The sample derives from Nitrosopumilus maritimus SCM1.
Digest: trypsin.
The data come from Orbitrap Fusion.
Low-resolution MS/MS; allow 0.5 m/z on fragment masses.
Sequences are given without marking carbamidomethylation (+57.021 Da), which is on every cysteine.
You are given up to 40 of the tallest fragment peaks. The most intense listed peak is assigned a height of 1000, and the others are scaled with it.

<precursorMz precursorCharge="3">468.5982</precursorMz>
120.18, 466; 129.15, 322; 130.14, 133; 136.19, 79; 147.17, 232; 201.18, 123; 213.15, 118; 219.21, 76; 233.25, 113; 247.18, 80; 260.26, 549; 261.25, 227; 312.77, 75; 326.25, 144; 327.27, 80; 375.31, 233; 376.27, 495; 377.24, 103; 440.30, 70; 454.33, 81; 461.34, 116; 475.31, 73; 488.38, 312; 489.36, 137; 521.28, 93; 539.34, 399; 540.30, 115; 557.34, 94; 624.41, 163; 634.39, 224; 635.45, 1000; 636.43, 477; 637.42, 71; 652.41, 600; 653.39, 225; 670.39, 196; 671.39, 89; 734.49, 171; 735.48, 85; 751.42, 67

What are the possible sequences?
  ESKPDIVFLDIK	firm, 99%

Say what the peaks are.
120.18	imm. F
129.15	y1-H2O
147.17	y1
260.26	y2
375.31	y3
376.27	b7-H2O(2+)
488.38	y4
489.36	y4 13C
539.34	b5-H2O
557.34	b5
635.45	y5
636.43	y5 13C
652.41	b6-H2O
653.39	b6-H2O 13C
670.39	b6
671.39	b6 13C
734.49	y6
735.48	y6 13C
751.42	b7-H2O

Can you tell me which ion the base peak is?
At m/z 635.45 the ion is y5, which denotes the last 5 residues (FLDIK), charge 1+.

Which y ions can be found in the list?
y1, y2, y3, y4, y5 and y6.